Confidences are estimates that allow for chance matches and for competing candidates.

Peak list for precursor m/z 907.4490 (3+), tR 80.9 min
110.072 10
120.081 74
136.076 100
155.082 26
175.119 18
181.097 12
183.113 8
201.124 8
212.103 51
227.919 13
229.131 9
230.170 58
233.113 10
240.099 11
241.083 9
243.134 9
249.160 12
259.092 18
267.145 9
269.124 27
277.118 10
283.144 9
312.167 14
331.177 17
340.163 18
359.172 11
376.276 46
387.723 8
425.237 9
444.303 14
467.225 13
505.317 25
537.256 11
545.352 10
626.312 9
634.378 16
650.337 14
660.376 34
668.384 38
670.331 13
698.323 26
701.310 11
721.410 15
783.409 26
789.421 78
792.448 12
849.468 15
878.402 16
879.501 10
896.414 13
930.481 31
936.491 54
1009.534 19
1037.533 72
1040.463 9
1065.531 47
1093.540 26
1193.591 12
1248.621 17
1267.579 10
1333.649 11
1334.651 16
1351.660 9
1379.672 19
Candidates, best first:
1) [TMT6plex]-TITDEFEQGTYIYFDYEK[TMT6plex] | 0.99
Modified residues: a TMT 6/10/11-plex tag on the N-terminus and a TMT 6/10/11-plex tag on K18 | Calculated monoisotopic mass: 2719.3311 Da | Share of listed intensity explained: 56% | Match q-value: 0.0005 | Protein match: CCR4-NOT transcription complex subunit 3 (CNOT3, O75175) | Protein's organism: Homo sapiens | Precursor neutral mass: 2719.325 Da | Residues whose order the peaks leave open: T1-I2, G9-T10, Y11-I12
Peaks accounted for: y1 376.276 | y2 505.317 | y3 668.384 | y4 783.409 | y5 930.481 | y6 1093.540 | b2 444.303 | b3 545.352 | b4 660.376 | b5 789.421 | b6 936.491 | b7 1065.531 | b8 1193.591 | b10 1351.660 | b10-H2O 1333.649 | a7 1037.533 | EF internal 277.118 | imm F 120.081 | imm Y 136.076 | intact tag 230.170 | b10-H2O 13C 1334.651

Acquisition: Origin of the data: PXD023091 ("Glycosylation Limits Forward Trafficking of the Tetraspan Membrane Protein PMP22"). The sample originates from Homo sapiens. Recorded for this sample: strain: HEK293; material: cell lysate; treatment: anti-myc co-immunoprecipitation (PMP22 bait); extract: anti-myc immunoprecipitate; method: TMT 6-plex, MudPIT LC-MS/MS. The peptides result from digestion with trypsin. How were the ions fragmented? By HCD.